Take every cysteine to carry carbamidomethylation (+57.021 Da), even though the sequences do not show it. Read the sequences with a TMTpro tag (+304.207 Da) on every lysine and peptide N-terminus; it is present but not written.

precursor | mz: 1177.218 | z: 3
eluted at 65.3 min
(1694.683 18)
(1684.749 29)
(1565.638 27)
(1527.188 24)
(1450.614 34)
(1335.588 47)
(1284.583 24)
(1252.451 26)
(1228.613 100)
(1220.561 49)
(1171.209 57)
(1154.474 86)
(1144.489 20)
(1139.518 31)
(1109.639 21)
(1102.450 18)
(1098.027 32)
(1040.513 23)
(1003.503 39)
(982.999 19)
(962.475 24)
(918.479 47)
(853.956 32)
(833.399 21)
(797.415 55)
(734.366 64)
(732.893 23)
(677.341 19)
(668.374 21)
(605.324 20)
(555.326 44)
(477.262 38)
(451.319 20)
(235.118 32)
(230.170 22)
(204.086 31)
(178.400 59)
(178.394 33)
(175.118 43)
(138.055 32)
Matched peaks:
734.366 → y6+
1171.209 → prec-H2O+++
797.415 → b9++
1220.561 → y10+
918.479 → b11++
1335.588 → y11+
555.326 → b5++
175.118 → y1+
477.262 → b2+
1450.614 → y12+
1098.027 → b14++
853.956 → b10++
1565.638 → y13+
1527.188 → y23++
1284.583 → b17++
962.475 → y8+
1040.513 → b13++
732.893 → b8++
1109.639 → b5+
668.374 → b7++
605.324 → y5+
982.999 → b12++
677.341 → b4+
1694.683 → y14+
Best match: GDAEKPEEELEEDDDEELDETLSER
How sure: 0.99
Elemental formula: C133[13C]14H231N31[15N]4O64
Theoretical neutral mass: 3528.6248 Da
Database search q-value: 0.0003
Protein match: Mitochondrial import receptor subunit TOM22 homolog (TOMM22, Q9NS69)
Protein positions: 23-47
Precursor neutral mass: 3528.632 Da
Residues whose order the peaks leave open: G1-D2, A3-E4, P6-E7, L18-D19, T21-E24

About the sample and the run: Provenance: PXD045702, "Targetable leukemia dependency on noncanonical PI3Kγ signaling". The sample originates from Homo sapiens. The study examines the dependency of acute leukemia cells on noncanonical PI3Kγ signaling, including PAK1 as a substrate, and the effects of the PI3Kγ inhibitor eganelisib. These runs are two injections of one TMTpro-18plex multiplexed phosphopeptide-enriched sample, so the conditions are mixed within each run. Experimental condition: extract: phosphopeptide enrichment (Fe-NTA). The digesting enzyme was trypsin. Fragmentation: HCD; instrument: Orbitrap Fusion Lumos.